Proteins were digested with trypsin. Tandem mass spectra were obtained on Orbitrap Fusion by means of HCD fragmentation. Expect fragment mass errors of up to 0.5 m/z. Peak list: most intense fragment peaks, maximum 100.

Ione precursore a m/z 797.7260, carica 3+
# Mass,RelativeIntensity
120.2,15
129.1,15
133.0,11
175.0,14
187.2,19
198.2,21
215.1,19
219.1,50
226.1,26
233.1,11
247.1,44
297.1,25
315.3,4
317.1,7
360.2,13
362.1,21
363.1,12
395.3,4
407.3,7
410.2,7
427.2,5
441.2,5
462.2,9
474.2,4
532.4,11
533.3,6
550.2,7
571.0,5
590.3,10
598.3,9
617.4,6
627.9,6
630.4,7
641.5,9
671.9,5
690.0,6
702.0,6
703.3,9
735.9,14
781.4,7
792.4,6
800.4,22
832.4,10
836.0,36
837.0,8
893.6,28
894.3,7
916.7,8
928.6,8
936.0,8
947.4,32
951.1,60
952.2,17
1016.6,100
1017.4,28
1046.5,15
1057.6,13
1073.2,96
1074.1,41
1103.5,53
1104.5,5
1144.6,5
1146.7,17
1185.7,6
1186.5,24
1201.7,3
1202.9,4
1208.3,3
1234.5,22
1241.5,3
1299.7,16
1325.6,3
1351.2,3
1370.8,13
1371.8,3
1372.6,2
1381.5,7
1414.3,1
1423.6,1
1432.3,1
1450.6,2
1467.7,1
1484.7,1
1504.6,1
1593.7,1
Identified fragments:
immonium F	120.2
y1	175.0
a2	219.1
b2	247.1
b3	360.2
y6^2	427.2
y9^2	598.3
y10^2	671.9
b6-18	703.3
y11^2	735.9
b7	792.4
y12^2	800.4
y13^2	836.0
y14^2	893.6
y15^2	951.1
y16^2	1016.6
y8-18	1046.5
y17^2	1073.2
y18^2	1146.7
y10-17	1325.6
Likeliest peptide: VFIMDDAEQFMPNYLRFVR (prob. 99%)
Mods: none; Formula: C110H163N27O29S2; Precursor mass error: +0.4 ppm; Share of listed intensity explained: 45%; Cleavages seen: 12 of 18; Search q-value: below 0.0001